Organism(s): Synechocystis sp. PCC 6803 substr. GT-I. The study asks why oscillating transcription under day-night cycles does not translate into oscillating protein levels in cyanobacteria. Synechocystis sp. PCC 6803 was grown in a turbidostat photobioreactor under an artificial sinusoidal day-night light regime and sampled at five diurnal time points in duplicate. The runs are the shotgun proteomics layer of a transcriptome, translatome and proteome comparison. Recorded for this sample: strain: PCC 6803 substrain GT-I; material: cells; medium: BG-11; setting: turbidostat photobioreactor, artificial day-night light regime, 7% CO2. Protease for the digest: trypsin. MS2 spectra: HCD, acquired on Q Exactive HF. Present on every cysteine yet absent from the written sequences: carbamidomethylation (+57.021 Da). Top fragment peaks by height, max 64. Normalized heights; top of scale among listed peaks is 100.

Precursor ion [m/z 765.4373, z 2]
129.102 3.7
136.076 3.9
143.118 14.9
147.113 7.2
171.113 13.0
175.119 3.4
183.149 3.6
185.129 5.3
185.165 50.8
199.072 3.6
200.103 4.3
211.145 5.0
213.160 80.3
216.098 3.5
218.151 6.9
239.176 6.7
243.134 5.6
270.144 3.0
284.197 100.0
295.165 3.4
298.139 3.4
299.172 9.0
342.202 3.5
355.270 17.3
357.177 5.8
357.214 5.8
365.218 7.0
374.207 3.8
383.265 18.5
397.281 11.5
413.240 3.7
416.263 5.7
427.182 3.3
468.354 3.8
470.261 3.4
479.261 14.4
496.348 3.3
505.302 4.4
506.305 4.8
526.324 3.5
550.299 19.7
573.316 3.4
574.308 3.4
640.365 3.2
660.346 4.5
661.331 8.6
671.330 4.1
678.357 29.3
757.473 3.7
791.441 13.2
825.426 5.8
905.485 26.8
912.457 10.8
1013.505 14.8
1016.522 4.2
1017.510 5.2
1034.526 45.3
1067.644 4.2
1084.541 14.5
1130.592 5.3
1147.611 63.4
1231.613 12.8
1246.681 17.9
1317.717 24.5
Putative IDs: {"VLAVLENIQANFAK": "highly likely, 90%"}
PTMs: none
Intensity explained: 80%
Cleavages seen: 12 of 13
Neutral mass: 1528.860 Da
Order taken from the database: V1-L2
Peak identities:
129.10	y1-H2O
143.12	AV-CO internal
147.11	y1
171.11	AV internal
185.13	LA internal
185.17	a2
200.10	QA internal
213.16	b2
218.15	y2
243.13	LE internal
284.20	b3
342.20	VLE internal
355.27	a4
357.18	LEN internal
365.22	y3
383.27	b4
397.28	LAVL internal
413.24	AVLE internal
468.35	a5
470.26	LENI internal
479.26	y4
496.35	b5
550.30	y5
574.31	y10^2+
661.33	y6-NH3
678.36	y6
791.44	y7
905.49	y8
1016.52	y9-H2O
1017.51	y9-NH3
1034.53	y9
1130.59	y10-NH3
1147.61	y10
1246.68	y11
1317.72	y12